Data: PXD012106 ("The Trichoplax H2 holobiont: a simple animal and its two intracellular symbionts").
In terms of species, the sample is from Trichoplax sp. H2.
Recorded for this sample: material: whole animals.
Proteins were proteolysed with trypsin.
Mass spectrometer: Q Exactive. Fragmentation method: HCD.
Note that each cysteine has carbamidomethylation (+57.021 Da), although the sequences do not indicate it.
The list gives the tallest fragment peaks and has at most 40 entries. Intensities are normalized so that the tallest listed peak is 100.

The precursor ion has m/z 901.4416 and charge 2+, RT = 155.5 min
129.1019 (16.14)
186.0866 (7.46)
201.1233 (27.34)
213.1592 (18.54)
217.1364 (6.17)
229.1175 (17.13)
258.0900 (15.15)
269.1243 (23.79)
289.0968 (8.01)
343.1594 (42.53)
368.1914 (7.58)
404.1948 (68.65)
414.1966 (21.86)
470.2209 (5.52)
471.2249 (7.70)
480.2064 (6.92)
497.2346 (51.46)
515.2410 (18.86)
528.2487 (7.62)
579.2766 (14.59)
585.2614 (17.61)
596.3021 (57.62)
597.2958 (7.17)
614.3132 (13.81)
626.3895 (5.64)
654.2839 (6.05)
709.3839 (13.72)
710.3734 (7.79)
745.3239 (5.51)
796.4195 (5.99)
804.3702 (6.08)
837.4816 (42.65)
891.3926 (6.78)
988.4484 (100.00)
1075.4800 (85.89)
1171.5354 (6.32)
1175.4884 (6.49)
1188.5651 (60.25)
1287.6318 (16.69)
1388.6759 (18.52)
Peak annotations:
- 404.1948: y3
- 804.3702: y7
- 891.3926: y8
- 988.4484: y9
- 1075.4800: y10
- 1188.5651: y11
- 1287.6318: y12
- 1388.6759: y13
- 229.1175: b2
- 343.1594: b3
- 414.1966: b4
- 515.2410: b5
- 614.3132: b6
- 129.1019: y1-H2O
- 1171.5354: y11-NH3
- 497.2346: b5-H2O
- 596.3021: b6-H2O
- 709.3839: b7-H2O
- 710.3734: b7-NH3
- 796.4195: b8-H2O
- 201.1233: a2
- 186.0866: NA internal
- 213.1592: VI internal
- 258.0900: PC internal
- 585.2614: PSGNTQ internal
ID: DLNATVISPSGNTQPCK
Match probability: 99%
Runners-up: nothing close
Mods: only the fixed ones; Mass error: +0.6 ppm; Intensity explained: 82%; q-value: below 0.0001; Precursor neutral mass: 1800.869 Da